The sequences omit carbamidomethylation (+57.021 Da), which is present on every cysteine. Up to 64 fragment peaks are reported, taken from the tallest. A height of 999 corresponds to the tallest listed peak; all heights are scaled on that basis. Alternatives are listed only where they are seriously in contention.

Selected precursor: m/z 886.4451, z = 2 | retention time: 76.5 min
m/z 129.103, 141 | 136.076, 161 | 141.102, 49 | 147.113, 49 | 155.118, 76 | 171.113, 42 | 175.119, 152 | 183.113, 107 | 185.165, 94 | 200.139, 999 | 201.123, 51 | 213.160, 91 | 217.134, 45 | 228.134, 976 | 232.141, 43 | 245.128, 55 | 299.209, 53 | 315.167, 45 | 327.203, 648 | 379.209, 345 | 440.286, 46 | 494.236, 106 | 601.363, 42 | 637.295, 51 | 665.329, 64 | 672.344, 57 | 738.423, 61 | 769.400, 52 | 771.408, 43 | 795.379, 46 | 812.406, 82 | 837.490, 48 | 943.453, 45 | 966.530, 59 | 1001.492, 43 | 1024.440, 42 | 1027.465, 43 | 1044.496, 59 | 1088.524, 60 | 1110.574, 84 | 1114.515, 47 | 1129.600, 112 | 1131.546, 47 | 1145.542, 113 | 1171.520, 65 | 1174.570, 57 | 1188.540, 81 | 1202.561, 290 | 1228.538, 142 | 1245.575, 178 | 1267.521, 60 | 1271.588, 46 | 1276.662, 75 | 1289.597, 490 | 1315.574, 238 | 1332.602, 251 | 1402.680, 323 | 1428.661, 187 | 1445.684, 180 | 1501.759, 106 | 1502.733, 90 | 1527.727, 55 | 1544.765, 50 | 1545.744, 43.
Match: NIVLSGGSTMFK[Carbamyl]DFGR
Confidence in the match: 90%
Close rivals: none
Mods: carbamylation on K12 | Chemical formula: C77H122N22O24S | Theoretical neutral mass: 1770.8723 Da | Mass error: +1.9 ppm | Explained intensity: 63% | Cleavages seen: 12 of 15 | Protein match: Actin-related protein 3 (DPMN_061012, A0A9D4C722) | Protein's organism: Dreissena polymorpha | Residues whose order the peaks leave open: N1-I2, G7-S8, F11-K12
Peak assignments: y1 = 175.119, y2 = 232.141, y3 = 379.209, y4 = 494.236, y6 = 812.406, y7 = 943.453, y8 = 1044.496, y10 = 1188.540, y11 = 1245.575, y12 = 1332.602, y13 = 1445.684, y14 = 1544.765, b2 = 228.134, b3 = 327.203, b4 = 440.286, y6-17 = 795.379, y8-17 = 1027.465, y10-17 = 1171.520, y11-17 = 1228.538, y12-17 = 1315.574, y13-17 = 1428.661, y14-17 = 1527.727, a2 = 200.139, a3 = 299.209, internal LS-18 = 183.113, internal IV-28 = 185.165, internal LS = 201.123, internal IV = 213.160, internal LSGG = 315.167

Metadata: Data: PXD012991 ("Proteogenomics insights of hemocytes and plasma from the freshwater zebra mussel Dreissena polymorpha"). The sample originates from Dreissena polymorpha. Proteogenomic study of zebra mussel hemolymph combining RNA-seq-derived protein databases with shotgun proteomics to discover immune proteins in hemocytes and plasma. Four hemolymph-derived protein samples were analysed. Proteins were digested with trypsin. Run on Q Exactive.